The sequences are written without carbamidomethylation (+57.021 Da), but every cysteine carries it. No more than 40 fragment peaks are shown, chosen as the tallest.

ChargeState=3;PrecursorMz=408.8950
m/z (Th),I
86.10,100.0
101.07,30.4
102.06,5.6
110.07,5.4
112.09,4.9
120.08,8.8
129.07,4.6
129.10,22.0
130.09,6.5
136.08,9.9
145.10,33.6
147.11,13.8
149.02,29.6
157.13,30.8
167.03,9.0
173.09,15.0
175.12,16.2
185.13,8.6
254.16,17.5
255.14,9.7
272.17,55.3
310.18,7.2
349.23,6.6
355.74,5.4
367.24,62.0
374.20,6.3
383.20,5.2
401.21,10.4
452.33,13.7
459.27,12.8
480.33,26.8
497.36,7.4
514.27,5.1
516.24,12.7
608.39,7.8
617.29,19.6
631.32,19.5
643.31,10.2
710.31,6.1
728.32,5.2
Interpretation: RPLLQTDEPR
Estimated confidence: 0.99
Modified residues: none; Precursor mass error: +0.8 ppm; Explained intensity: 60%; Cleavages seen: 8 of 9; Measured neutral mass: 1223.663 Da
Matched peaks:
175.12,y1+
272.17,y2+
401.21,y3+
516.24,y4+
617.29,y5+
254.16,b2+
367.24,b3+
480.33,b4+
608.39,b5+
255.14,y2-NH3+
383.20,y3-H2O+
728.32,y6-NH3+
349.23,b3-H2O+
452.33,a4+
86.10,L/I immonium
101.07,Q immonium
102.06,E immonium
112.09,R-NH3 immonium

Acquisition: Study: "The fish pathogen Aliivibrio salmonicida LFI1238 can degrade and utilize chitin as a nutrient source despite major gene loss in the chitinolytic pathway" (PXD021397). Biological source: Aliivibrio salmonicida LFI1238. Protein digestion was performed with trypsin. Instrument used: Q Exactive. Fragmentation used: HCD.